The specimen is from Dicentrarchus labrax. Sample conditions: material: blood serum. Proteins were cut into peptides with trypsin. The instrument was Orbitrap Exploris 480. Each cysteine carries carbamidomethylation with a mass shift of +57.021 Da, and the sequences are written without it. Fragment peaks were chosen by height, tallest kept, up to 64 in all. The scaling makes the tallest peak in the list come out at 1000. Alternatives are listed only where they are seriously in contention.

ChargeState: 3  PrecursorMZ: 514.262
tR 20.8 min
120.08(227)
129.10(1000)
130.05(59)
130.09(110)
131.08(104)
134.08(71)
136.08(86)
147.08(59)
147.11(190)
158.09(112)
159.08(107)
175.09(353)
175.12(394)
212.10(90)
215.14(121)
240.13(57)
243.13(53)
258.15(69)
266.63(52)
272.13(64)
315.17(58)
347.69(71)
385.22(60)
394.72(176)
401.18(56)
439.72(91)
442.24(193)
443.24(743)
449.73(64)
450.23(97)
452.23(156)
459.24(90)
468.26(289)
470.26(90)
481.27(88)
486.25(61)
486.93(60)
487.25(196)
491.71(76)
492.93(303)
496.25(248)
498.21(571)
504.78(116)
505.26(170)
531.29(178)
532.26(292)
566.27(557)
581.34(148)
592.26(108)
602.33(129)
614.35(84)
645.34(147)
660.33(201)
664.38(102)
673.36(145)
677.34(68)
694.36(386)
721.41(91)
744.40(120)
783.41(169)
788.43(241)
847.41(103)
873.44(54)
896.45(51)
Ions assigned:
136.08: Imm-Y
158.09: y1-NH3
175.12: y1
266.63: b4²⁺
347.69: y5²⁺
452.23: y3
468.26: b4-CH4SO
492.93: parent-CH4SO³⁺
505.26: y7²⁺
532.26: b4
566.27: y4
581.34: b5-CH4SO
645.34: b5
677.34: y5-NH3
694.36: y5
783.41: b6-CH4SO
847.41: b6
896.45: y6
Match: LRM[+15.9949]DLW[+15.9949]KNNYR
Probability correct: 0.90
Alternatives: -
PTMs: oxidation on M3 and oxidation on W6
Calculated mass: 1539.7616 Da
Neutral mass: 1539.764 Da
Order taken from the database: L1-D4, N9-Y10